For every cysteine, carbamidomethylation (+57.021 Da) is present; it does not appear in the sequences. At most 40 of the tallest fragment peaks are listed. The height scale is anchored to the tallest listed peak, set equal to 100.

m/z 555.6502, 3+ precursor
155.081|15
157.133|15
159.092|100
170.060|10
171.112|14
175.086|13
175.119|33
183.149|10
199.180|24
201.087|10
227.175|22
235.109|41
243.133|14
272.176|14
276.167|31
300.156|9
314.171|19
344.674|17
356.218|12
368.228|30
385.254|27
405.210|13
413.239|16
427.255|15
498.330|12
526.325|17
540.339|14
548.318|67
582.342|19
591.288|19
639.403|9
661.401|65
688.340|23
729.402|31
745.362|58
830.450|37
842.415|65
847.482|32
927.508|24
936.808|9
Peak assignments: y1+ (175.119), y2+ (276.167), y3+ (405.210), y4+ (591.288), y5+ (688.340), y5++ (344.674), y6+ (745.362), y7+ (842.415), b2+ (227.175), b5+ (540.339), b6+ (639.403), a2+ (199.180), int(PG) (155.081), int(AV) (171.112), int(EA) (201.087), int(IE) (243.133), int(EAV) (300.156), int(IEA) (314.171), int(LIE) (356.218), int(IEAV) (413.239), int(LIEA) (427.255), imm W (159.092)
Ranking:
* ILIEAVLAPGPWETR - confident
Modifications: none
Formula: C78H125N19O21
Calculated monoisotopic mass: 1663.9297 Da
Protein match: Importin alpha re-exporter (MMYC01_202477, A0A175WC40)
Organism: Madurella mycetomatis
Observed mass: 1663.929 Da
Probably mixed in: DFWIYPLR (2+), giving y3+ (385.254), y4+ (548.318), y5+ (661.401), y6+ (847.482)

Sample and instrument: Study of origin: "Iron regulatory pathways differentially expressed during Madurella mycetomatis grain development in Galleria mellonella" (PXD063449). The material is from Madurella mycetomatis. Protease: trypsin. The instrument in this experiment was Q Exactive; ions were fragmented by HCD.